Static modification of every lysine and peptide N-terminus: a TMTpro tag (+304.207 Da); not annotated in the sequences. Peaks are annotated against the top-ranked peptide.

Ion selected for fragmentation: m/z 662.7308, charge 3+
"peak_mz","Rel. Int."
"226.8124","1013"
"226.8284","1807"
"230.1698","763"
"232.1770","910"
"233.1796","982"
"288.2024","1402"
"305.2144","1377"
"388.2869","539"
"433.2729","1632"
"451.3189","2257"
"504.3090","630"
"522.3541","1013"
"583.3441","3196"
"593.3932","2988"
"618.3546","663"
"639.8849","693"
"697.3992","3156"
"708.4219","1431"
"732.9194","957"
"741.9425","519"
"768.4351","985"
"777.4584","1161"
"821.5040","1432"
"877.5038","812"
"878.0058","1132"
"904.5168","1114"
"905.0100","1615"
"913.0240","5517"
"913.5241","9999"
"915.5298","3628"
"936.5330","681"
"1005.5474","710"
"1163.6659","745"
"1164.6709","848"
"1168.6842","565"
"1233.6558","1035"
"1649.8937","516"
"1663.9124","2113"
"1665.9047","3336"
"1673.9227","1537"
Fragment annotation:
305.2144,cleaved tag
433.2729,b1
451.3189,y1
504.3090,b2
522.3541,y2
583.3441,b5^2+
593.3932,y3
618.3546,b3
639.8849,b6^2+
697.3992,b7^2+
708.4219,y4
732.9194,b8^2+
741.9425,y8^2+
768.4351,b9^2+
777.4584,y9^2+
821.5040,y5
936.5330,y6
Potential peptides:
1. QANKDIDAAK, probability 0.99
Mods: only the fixed ones
Formula: C68[13C]21H151N17[15N]6O26
Monoisotopic mass: 1985.1727 Da
Error: -1.1 ppm
Share of listed intensity explained: 37%
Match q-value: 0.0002
Residues whose order the peaks leave open: none

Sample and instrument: The peptides result from digestion with trypsin. The instrument was Orbitrap Fusion Lumos.